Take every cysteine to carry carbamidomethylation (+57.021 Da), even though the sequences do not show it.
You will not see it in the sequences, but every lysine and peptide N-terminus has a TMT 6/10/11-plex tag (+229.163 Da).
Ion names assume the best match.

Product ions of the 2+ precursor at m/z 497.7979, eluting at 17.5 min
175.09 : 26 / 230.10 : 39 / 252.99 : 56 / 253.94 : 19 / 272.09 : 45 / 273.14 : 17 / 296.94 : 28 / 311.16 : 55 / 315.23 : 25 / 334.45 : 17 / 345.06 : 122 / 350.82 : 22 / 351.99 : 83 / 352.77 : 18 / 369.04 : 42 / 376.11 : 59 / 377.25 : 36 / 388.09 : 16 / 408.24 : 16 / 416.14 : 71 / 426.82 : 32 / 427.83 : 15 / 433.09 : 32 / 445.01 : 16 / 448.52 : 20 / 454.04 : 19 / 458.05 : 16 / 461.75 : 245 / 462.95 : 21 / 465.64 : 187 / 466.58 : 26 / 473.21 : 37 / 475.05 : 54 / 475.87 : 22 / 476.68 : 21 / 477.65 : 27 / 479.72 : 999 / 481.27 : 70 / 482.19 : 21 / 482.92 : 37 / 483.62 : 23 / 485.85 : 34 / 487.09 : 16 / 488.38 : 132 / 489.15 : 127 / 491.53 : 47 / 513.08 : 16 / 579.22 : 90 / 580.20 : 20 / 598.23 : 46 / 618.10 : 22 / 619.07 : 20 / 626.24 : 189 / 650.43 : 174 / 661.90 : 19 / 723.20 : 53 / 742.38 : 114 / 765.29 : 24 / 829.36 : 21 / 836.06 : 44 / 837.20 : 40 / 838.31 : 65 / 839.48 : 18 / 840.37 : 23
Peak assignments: 175.09 y1 | 272.09 y2 | 369.04 y3 | 579.22 y5 | 650.43 y6 | 345.06 b1 | 416.14 b2 | 626.24 b4 | 351.99 y3-NH3 | 598.23 a4 | 488.38 parent-H2O²⁺ | 580.20 y5 isotope
Assignment: DAPLPPR, probability 0.99
Modifications: only the fixed ones
Chemical formula: C42[13C]4H76N11[15N]O12
Theoretical neutral mass: 993.5810 Da
Error: +0.2 ppm
Share of listed intensity explained: 25%
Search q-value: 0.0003
Protein match: Protein YIF1A (YIF1A, O95070)
Measured neutral mass: 993.581 Da
Order not shown by the fragments: P3-L4

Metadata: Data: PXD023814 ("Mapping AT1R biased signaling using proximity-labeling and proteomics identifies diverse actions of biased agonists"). The specimen is from Homo sapiens. Doxycycline-induced AT1R-APEX cells, biotin-phenol/H2O2 labeling, TCA precipitation, streptavidin enrichment, LysC/trypsin on-bead digestion, SL-TMT labeling and pooling, Sep-Pak C18; Orbitrap Fusion / Fusion Lumos LC-MS/MS. Sample conditions: material: cells (streptavidin-enriched proximity-labeled proteins); genotype: doxycycline-inducible AT1R-APEX overexpression; extract: biotin-streptavidin enrichment; method: TMT multiplexed labeling, Orbitrap. Proteins were subjected to digestion with trypsin. How were the ions fragmented? By CID. Fragment m/z values are accurate only to about 0.5.